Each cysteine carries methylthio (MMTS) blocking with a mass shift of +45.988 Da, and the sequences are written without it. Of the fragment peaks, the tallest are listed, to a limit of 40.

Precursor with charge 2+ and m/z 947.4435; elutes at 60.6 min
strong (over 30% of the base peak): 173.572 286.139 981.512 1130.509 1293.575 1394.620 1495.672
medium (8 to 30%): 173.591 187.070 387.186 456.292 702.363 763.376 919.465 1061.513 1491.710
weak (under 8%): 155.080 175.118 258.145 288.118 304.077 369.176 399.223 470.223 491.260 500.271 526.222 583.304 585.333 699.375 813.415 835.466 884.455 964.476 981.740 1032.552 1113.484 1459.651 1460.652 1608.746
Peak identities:
y(1) +R: 175.118
y(4) +PIA: 456.292
y(5) +E: 585.333
y(6) +N: 699.375
y(7) +N: 813.415
y(8) +A: 884.455
y(9) +P: 981.512
y(9)^2: 491.260
y(10) +C: 1130.509
y(11) +Y: 1293.575
y(12) +T: 1394.620
y(13) +T: 1495.672
y(14) +I: 1608.746
b(2) +GE: 187.070
b(3) +V: 286.139
b(4) +I: 399.223
b(5) +T: 500.271
y(9)-NH3: 964.476
y(10)-NH3: 1113.484
b(6)-H2O: 583.304
a(3): 258.145
internal PANNE: 526.222
ID: GEVITTYCPANNEPIAR
P(correct): 0.99
Other candidates: nothing close
Mods: only the fixed ones
Mass error: -1.9 ppm
Taxon: Mus musculus
Measured neutral mass: 1892.872 Da

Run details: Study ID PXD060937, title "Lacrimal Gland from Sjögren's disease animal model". organism=Mus musculus. Conditions of this sample: material: lacrimal gland; strain: BALB/c; health: healthy control; time: 38 weeks of age; extract: urea lysate, S-Trap tryptic digest. Enzyme used for proteolysis: trypsin. The instrument was Orbitrap Fusion ETD, and the fragmentation method was HCD.